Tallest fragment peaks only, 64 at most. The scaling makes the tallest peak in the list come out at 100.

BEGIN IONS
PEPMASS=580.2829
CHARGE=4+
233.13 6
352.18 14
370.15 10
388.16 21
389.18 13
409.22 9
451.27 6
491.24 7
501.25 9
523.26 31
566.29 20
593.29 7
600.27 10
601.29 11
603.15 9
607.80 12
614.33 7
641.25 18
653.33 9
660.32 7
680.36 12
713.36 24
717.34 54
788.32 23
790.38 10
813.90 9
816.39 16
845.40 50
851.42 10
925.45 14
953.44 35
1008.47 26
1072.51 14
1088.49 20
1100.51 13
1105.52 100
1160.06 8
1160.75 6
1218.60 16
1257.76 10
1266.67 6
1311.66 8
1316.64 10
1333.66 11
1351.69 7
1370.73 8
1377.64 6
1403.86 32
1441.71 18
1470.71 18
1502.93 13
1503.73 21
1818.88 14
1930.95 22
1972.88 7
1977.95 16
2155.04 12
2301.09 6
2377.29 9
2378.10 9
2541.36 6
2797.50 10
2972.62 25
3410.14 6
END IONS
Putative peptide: YSHLLSDHFLPYQGHNSFR (near certain)
Mods: none
Formula: C107H148N30O29
Monoisotopic mass: 2317.1028 Da
Intensity explained: 51%
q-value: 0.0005
Protein match: tRNA (guanine(10)-N(2))-methyltransferase TRMT11 (Trmt11, Q9CWH5)
Location: 422-440
Protein's organism: Mus musculus
Stretches of unproven order: S2-H3, S6-D7, S17-R19
Peak labels: b3-H2O+ (370.15), b3+ (388.16), int. PYQ (389.18), y3+ (409.22), int. SHLL (451.27), b4+ (501.25), y4+ (523.26), y10-NH3++ (601.29), b5+ (614.33), y5+ (660.32), y6+ (717.34), b7+ (816.39), y7+ (845.40), a8+ (925.45), b8+ (953.44), y8+ (1008.47), a9+ (1072.51), y9-NH3+ (1088.49), b9+ (1100.51), y9+ (1105.52), y10+ (1218.60), y16+ (1930.95), y18+ (2155.04)

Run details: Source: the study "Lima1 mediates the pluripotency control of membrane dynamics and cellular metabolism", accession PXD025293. The biological source of the sample is Mus musculus. Sample details: treatment: proximity-dependent biotinylation of Lima1 interactors; extract: anti-biotin antibody enrichment of biotinylated peptides. Cleaved with trypsin. Source instrument: timsTOF Pro. Multiply charged fragments may be listed at their singly charged m/z, since the data were charge-deconvoluted.